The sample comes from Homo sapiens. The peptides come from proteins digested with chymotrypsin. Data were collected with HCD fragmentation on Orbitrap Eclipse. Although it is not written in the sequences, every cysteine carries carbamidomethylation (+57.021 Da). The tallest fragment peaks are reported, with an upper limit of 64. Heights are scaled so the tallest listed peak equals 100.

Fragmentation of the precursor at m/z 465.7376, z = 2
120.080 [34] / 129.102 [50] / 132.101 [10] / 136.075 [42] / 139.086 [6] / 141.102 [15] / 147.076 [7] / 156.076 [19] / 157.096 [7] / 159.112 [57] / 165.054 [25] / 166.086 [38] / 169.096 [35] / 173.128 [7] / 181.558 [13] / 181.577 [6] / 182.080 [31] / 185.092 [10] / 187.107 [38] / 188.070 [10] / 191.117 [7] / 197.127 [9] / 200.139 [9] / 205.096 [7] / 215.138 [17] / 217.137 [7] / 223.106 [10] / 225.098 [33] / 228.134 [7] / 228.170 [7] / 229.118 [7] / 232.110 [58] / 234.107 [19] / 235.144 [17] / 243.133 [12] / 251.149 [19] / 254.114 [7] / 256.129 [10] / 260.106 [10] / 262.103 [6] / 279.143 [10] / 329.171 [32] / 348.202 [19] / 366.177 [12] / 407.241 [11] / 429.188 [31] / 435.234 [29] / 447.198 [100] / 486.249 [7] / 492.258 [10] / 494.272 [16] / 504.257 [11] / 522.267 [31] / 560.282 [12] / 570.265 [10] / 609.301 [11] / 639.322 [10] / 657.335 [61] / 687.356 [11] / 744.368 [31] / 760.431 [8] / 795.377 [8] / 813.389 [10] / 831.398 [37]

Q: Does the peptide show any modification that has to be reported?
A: No, nothing to report.

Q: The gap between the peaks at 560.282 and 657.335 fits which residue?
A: Gap 97.053: proline (P), residue mass 97.053.

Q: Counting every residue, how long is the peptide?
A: Residue count: 9.

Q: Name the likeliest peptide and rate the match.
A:
- VSSPIHSGF: very high

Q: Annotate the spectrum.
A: 166.086 y1 | 223.106 y2 | 447.198 y4 | 560.282 y5 | 657.335 y6 | 329.171 y6^2 | 744.368 y7 | 831.398 y8 | 187.107 b2 | 205.096 y2-H2O | 429.188 y4-H2O | 639.322 y6-H2O | 813.389 y8-H2O | 169.096 b2-H2O | 256.129 b3-H2O | 159.112 a2 | 157.096 int(SP-CO) | 185.092 int(SP) | 225.098 int(HS) | 251.149 int(IH) | 348.202 int(PIH) | 435.234 int(SPIH) | 492.258 int(PIHSG) | 120.080 F immonium

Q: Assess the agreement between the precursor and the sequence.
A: The calculated m/z equals 465.7376; accordingly, the error equals 0.0 ppm.